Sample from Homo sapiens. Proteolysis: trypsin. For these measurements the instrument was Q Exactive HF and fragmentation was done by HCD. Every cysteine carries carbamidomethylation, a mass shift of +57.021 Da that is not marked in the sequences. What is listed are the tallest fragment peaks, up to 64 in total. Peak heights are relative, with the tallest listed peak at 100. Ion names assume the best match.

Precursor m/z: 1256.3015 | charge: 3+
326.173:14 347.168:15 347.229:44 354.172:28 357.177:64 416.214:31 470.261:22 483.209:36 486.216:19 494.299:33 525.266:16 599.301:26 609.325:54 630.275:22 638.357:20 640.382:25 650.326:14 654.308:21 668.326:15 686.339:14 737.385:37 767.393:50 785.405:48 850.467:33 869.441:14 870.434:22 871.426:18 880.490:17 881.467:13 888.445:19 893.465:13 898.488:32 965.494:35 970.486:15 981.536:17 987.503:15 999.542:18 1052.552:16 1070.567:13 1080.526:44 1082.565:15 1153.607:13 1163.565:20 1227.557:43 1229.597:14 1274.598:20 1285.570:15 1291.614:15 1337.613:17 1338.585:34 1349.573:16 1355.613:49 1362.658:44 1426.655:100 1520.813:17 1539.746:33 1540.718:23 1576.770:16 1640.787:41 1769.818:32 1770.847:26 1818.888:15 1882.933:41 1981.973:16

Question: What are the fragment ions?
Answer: {"y3": 347.229, "y4": 494.299, "y5": 609.325, "y6": 737.385, "y7": 850.467, "y8": 965.494, "y9": 1080.526, "y10": 1227.557, "y11": 1355.613, "y12": 1426.655, "y13": 1539.746, "y14": 1640.787, "y15": 1769.818, "y17": 1981.973, "b3": 357.177, "b4": 470.261, "b5": 599.301, "b6": 686.339, "b7": 785.405, "b8": 898.488, "b9": 999.542, "b10": 1070.567, "y10-CH4SO": 1163.565, "y11-CH4SO": 1291.614, "y11-H2O": 1337.613, "y11-NH3": 1338.585, "y12-CH4SO": 1362.658, "y33-NH3++": 1818.888, "b6-H2O": 668.326, "b7-H2O": 767.393, "b8-NH3": 881.467, "b9-H2O": 981.536, "b10-H2O": 1052.552, "b11-H2O": 1153.607, "int DQIE": 486.216}

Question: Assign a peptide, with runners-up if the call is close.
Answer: LDQIESVITATSANTQLVLETLAQM[+15.9949]DDLQDFLSK
How sure: 99%

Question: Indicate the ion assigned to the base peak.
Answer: The signal at m/z 1426.655 is annotated y12: the last 12 residues (AQMDDLQDFLSK), charge 1+.